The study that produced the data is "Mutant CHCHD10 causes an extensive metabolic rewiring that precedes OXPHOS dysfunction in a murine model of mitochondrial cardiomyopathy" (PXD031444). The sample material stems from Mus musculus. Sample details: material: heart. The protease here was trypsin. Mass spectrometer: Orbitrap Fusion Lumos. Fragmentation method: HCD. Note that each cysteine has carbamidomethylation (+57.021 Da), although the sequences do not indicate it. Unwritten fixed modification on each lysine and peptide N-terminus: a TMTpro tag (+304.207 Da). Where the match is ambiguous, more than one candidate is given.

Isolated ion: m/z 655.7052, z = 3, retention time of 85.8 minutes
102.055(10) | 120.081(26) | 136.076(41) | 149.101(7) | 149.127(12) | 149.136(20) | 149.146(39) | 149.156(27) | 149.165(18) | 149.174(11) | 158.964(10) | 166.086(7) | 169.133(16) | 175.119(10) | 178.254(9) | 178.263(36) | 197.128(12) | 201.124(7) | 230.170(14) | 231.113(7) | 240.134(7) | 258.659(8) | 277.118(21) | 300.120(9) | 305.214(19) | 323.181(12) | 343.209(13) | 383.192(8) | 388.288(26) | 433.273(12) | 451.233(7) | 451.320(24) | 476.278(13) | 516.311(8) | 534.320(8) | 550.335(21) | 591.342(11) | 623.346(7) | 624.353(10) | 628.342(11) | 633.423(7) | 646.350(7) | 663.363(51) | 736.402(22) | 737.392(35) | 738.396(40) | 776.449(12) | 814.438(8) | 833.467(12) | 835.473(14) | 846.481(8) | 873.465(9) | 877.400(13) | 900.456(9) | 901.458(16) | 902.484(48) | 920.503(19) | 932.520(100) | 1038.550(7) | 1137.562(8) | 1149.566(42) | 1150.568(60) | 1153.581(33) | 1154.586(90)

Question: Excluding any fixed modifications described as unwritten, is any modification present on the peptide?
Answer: Modifications to report: none.

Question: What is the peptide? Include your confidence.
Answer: QTELGSLPVADVLYR
Confidence: 0.99

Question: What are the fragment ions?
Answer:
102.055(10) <Imm-E> | 120.081(26) <none> | 136.076(41) <Imm-Y> | 149.101(7) <none> | 149.127(12) <none> | 149.136(20) <none> | 149.146(39) <none> | 149.156(27) <none> | 149.165(18) <none> | 149.174(11) <none> | 158.964(10) <none> | 166.086(7) <none> | 169.133(16) <none> | 175.119(10) <y1> | 178.254(9) <none> | 178.263(36) <none> | 197.128(12) <none> | 201.124(7) <none> | 230.170(14) <none> | 231.113(7) <none> | 240.134(7) <none> | 258.659(8) <none> | 277.118(21) <none> | 300.120(9) <none> | 305.214(19) <whole tag> | 323.181(12) <none> | 343.209(13) <none> | 383.192(8) <PVAD internal> | 388.288(26) <none> | 433.273(12) <b1> | 451.233(7) <none> | 451.320(24) <none> | 476.278(13) <none> | 516.311(8) <b2-H2O> | 534.320(8) <b2> | 550.335(21) <y4> | 591.342(11) <none> | 623.346(7) <none> | 624.353(10) <none> | 628.342(11) <none> | 633.423(7) <none> | 646.350(7) <none> | 663.363(51) <b3> | 736.402(22) <y6> | 737.392(35) <none> | 738.396(40) <none> | 776.449(12) <b4> | 814.438(8) <none> | 833.467(12) <b5> | 835.473(14) <y7> | 846.481(8) <none> | 873.465(9) <none> | 877.400(13) <none> | 900.456(9) <none> | 901.458(16) <none> | 902.484(48) <b6-H2O> | 920.503(19) <b6> | 932.520(100) <y8> | 1038.550(7) <none> | 1137.562(8) <none> | 1149.566(42) <none> | 1150.568(60) <none> | 1153.581(33) <none> | 1154.586(90) <none>

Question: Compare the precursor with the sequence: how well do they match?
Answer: Error +1.7 ppm vs. calculated m/z 655.7041.

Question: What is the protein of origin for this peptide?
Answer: HECT domain E3 ubiquitin protein ligase 4 (Hectd4, E9Q2E4), residues 251 to 265.